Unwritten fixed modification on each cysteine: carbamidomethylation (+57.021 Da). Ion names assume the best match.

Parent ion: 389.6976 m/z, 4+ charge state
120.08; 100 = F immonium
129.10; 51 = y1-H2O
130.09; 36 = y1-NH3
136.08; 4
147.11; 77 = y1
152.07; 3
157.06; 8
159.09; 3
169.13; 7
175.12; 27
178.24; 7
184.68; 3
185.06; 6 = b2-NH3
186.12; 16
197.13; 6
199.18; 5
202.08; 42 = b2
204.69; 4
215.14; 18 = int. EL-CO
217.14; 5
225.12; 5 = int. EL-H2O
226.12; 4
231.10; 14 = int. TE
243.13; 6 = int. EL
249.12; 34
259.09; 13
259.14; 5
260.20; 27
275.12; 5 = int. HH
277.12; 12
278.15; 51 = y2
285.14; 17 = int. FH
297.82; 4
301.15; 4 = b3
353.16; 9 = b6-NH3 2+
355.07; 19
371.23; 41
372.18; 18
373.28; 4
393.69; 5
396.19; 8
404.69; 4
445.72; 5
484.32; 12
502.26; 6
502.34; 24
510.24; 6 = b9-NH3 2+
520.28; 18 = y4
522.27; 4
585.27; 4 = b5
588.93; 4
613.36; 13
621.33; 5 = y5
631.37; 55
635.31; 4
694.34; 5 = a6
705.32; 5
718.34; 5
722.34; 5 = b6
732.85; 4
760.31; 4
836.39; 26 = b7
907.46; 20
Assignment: SNVFHHNVTELMK
Certainty: 99%
Calculated mass: 1554.7613 Da
Precursor mass error: -0.0 ppm
Explained intensity: 52%
Bond coverage: 9 of 12
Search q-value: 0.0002
Source protein: Protein ecdysoneless (LOC113495814, A0A2H4WW85)
Protein's organism: Trichoplusia ni
Precursor neutral mass: 1554.761 Da

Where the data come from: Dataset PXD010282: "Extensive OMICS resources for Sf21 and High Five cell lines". The study covers Spodoptera frugiperda and Trichoplusia ni. The sample: strain: High Five; material: cells; extract: tryptic peptides, high pH reversed-phase prefractionated; method: MaxQuant Andromeda peak list, HCD FTMS. Proteins were digested with trypsin. These are deconvoluted peaks, so an ion of higher charge, the precursor included, can appear at its 1+ m/z.